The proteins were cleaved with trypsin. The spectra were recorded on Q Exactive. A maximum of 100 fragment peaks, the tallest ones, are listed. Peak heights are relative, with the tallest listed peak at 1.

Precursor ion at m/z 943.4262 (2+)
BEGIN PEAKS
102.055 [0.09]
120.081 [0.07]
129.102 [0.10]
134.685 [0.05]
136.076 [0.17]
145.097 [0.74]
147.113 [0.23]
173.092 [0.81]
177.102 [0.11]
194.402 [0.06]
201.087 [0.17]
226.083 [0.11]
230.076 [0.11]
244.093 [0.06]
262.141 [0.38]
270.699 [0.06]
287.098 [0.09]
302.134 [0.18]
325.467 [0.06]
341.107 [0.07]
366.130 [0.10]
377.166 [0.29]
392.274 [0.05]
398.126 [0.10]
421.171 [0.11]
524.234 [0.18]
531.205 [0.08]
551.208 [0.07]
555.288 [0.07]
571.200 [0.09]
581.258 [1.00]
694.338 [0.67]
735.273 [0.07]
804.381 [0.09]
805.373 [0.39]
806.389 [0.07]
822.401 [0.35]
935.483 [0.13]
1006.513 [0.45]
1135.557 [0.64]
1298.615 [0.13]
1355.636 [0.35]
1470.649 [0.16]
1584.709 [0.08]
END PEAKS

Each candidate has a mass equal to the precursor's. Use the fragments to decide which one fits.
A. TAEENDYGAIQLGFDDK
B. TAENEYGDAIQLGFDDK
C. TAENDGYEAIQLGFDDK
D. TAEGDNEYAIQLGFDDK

Which one? C, TAENDGYEAIQLGFDDK. b and y ions matched to peaks: 12 for A, 13 for B, 17 for C and 13 for D.

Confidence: 99%
Matched peaks:
y5: 581.258
b2: 173.092
a2: 145.097
y6: 694.338
y10: 1135.557
y9: 1006.513
y7-NH3: 805.373
y2: 262.141
y7: 822.401
y12: 1355.636
y3: 377.166
y1: 147.113
b3: 302.134
y4: 524.234
Y immonium: 136.076
int AE: 201.087
y13: 1470.649
y11: 1298.615
y8: 935.483
int EN-H2O: 226.083
int GYEA: 421.171
int ND: 230.076
y1-H2O: 129.102
int NDG: 287.098
b6-NH3: 571.200
y7-H2O: 804.381
E immonium: 102.055
b5: 531.205
y14: 1584.709
F immonium: 120.081
int EN: 244.093